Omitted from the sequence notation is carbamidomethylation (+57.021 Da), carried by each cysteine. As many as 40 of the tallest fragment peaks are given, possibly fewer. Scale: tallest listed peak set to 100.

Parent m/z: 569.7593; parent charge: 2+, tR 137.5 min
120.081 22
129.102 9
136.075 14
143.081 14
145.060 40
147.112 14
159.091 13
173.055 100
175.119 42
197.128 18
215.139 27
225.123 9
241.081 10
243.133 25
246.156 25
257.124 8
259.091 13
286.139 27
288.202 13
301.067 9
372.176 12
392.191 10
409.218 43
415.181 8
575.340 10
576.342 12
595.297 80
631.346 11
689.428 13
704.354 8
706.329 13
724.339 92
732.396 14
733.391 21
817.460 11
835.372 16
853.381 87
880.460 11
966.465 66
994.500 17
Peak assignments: [(175.119, "y1"), (246.156, "y2"), (409.218, "y3"), (595.297, "y4"), (724.339, "y5"), (853.381, "y6"), (966.465, "y7"), (173.055, "b1"), (286.139, "b2"), (415.181, "b3"), (392.191, "y3-NH3"), (706.329, "y5-H2O"), (835.372, "y6-H2O"), (145.060, "a1"), (215.139, "int LE-CO"), (225.123, "int LE-H2O"), (241.081, "int EE-H2O"), (243.133, "int LE"), (259.091, "int EE"), (372.176, "int LEE"), (136.075, "imm Y"), (159.091, "imm W")]
Best match: [+43.0058]-ELEEWYAR
Reliability: confident, 99%
Modified residues: carbamylation on the N-terminus
Elemental formula: C51H71N13O17
Intensity explained: 77%
Bond coverage: 7 of 7
Protein match: Clathrin light chain A (CLTA, P09496)
Residues: 142-149
Observed mass: 1137.504 Da

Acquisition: Derived from Homo sapiens. Conditions of this sample: run type: fraction series; strain: HEK293; material: cells; dose: 250 µg peptide; fraction: 01. enzyme=trypsin. Note that fragmentation was by HCD.